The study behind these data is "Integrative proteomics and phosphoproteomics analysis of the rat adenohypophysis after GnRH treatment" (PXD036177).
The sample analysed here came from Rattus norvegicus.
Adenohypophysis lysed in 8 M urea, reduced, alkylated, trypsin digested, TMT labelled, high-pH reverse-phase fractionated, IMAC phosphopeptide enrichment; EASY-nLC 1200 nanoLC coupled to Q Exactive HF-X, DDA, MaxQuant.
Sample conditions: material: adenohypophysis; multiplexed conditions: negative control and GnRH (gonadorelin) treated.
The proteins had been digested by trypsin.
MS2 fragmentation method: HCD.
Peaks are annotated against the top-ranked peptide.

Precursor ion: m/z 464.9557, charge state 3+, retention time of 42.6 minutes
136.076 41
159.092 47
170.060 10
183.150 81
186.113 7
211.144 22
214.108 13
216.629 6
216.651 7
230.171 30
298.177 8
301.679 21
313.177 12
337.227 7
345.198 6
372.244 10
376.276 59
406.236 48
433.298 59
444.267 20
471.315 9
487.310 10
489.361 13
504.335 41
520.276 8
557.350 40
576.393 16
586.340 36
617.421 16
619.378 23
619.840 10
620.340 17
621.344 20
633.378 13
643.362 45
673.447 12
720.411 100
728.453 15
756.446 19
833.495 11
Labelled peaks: [(376.276, "y1"), (489.361, "y2"), (576.393, "y3"), (673.447, "y4"), (337.227, "y4^2"), (345.198, "b1"), (444.267, "b2"), (557.350, "b3"), (720.411, "b4"), (298.177, "int(PSL)"), (136.076, "imm. Y"), (230.171, "tag ion")]
Leading candidate: [TMT6plex]-DVLYPSLK[TMT6plex]
Probability: 0.99
PTMs: a TMT 6/10/11-plex tag on the N-terminus and a TMT 6/10/11-plex tag on K8 | Explained intensity: 36% | Precursor neutral mass: 1391.845 Da | Residues whose order the peaks leave open: none